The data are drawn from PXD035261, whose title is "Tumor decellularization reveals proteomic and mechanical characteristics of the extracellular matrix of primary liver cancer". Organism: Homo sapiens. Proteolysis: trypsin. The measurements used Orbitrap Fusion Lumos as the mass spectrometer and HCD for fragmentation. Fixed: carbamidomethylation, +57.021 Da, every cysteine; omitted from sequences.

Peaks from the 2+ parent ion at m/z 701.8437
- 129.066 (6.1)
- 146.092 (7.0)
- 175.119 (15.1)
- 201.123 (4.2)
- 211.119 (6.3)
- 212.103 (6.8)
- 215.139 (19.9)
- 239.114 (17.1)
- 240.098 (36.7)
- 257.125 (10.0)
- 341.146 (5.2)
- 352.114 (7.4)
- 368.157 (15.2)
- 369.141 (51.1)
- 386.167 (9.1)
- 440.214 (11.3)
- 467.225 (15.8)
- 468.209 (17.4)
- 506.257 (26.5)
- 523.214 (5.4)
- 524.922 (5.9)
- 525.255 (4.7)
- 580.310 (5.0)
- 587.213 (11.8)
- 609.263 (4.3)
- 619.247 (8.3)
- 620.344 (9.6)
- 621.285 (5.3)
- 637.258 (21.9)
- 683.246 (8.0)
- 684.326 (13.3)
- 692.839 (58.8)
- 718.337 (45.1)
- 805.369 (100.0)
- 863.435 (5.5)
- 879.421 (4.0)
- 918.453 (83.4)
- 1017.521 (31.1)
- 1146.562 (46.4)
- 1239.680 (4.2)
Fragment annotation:
* 175.12 = y1+
* 506.26 = y4+
* 621.29 = y5+
* 718.34 = y6+
* 805.37 = y7+
* 918.45 = y8+
* 1017.52 = y9+
* 1146.56 = y10+
* 257.13 = b2+
* 386.17 = b3+
* 239.11 = b2-H2O+
* 240.10 = b2-NH3+
* 368.16 = b3-H2O+
* 369.14 = b3-NH3+
* 467.23 = b4-H2O+
* 468.21 = b4-NH3+
* 580.31 = b5-H2O+
* 879.42 = b8-H2O+
* 692.84 = p-H2O++
* 201.12 = int. IS
Best candidate: QQEVISPDTTER 0.99
Chemical formula: C57H95N17O24
Precursor error: -0.5 ppm
Backbone bonds with an ion: 8 of 11
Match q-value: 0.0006
Taxon: Homo sapiens
Stretches of unproven order: T9-E11